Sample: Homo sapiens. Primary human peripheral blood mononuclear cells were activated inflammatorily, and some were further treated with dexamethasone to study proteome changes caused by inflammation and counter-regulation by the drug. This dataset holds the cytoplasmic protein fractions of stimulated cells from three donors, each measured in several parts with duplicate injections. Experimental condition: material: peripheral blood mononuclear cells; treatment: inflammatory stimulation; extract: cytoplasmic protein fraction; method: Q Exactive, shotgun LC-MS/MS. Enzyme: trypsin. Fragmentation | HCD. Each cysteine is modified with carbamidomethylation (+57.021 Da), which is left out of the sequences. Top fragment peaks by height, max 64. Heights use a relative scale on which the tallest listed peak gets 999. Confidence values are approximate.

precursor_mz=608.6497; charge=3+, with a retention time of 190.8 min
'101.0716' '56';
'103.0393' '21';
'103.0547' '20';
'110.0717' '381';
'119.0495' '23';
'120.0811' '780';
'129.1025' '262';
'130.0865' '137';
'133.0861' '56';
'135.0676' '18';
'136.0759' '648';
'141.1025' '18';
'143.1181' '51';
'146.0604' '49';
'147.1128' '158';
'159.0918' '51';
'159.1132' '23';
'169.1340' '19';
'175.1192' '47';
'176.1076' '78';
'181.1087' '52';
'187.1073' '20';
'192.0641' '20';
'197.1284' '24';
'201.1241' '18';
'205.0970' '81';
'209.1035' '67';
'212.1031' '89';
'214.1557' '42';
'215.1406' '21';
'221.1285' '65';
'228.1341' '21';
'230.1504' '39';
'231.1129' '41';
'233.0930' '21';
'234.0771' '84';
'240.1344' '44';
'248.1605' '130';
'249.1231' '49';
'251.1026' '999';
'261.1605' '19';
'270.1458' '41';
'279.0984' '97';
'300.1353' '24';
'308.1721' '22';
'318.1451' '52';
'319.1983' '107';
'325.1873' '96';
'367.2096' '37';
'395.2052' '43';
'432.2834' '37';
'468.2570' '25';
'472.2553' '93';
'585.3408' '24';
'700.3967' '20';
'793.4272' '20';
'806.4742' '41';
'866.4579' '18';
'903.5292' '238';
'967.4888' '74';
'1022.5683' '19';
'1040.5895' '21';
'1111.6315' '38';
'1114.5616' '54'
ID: N[Deamidated]YFTSVAHPNLFIATK (firm, 99%)
Mods: deamidation on N1; Monoisotopic mass: 1822.9254 Da; Error: +1.0 ppm; Backbone bonds with an ion: 9 of 15; From protein: Interleukin-1 alpha (IL1A, P01583); Protein positions: 232-247; Taxon: Homo sapiens; Order not shown by the fragments: N1-Y2, F3-V6, N10-F12
Annotated peaks: immonium H at 110.0717, immonium F at 120.0811, y1-H2O at 129.1025, y1-NH3 at 130.0865, immonium Y at 136.0759, y1 at 147.1128, int. SV-CO at 159.1132, int. AH-CO at 181.1087, int. SV at 187.1073, int. AH at 209.1035, int. PN at 212.1031, int. FT-CO at 221.1285, int. NL at 228.1341, y2-H2O at 230.1504, int. FT-H2O at 231.1129, y2 at 248.1605, int. FT at 249.1231, a2 at 251.1026, int. LF at 261.1605, b2 at 279.0984, int. VAH at 308.1721, y3 at 319.1983, int. PNL at 325.1873, int. SVAH at 395.2052, y4 at 432.2834, int. PNLF at 472.2553, int. PNLFI at 585.3408, y7 at 806.4742, y8 at 903.5292, y9 at 1040.5895, y10 at 1111.6315